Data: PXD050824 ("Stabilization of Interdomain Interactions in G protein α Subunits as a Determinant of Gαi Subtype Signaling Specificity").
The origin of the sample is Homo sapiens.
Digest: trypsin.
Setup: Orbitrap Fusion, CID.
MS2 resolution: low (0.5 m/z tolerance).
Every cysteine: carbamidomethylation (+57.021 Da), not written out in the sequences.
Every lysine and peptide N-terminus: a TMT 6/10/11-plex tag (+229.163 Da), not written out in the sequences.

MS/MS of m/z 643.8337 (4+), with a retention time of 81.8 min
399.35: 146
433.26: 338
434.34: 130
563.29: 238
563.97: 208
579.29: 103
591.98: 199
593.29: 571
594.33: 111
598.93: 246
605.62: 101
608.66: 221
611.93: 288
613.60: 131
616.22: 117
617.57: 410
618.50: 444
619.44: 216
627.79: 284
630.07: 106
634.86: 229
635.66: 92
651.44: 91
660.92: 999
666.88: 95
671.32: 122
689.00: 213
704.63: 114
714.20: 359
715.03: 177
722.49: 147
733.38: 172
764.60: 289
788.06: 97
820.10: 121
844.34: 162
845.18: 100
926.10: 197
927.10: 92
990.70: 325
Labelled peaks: y2 at 433.26, y3 at 593.29, y4 at 722.49, y9(2+) at 689.00, b6(2+) at 598.93, b9(2+) at 764.60, b10(2+) at 844.34, b11(2+) at 926.10, b12(2+) at 990.70, b12(3+) at 660.92, b13(3+) at 714.20, b3-H2O or b10(3+) at 563.29, y2+i at 434.34, y3+i at 594.33
Peptide candidates: {"IHTEEKPYACYECGK": "99%"}
Modifications: only the fixed ones
Elemental formula: C105[13C]12H181N24[15N]3O33S2
Theoretical neutral mass: 2571.3070 Da
Mass error: -0.5 ppm
Bonds covered: 6 of 14
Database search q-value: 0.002
Precursor neutral mass: 2571.306 Da
Order not fixed by the main ion series: I1-K6, P7-A9, G14-K15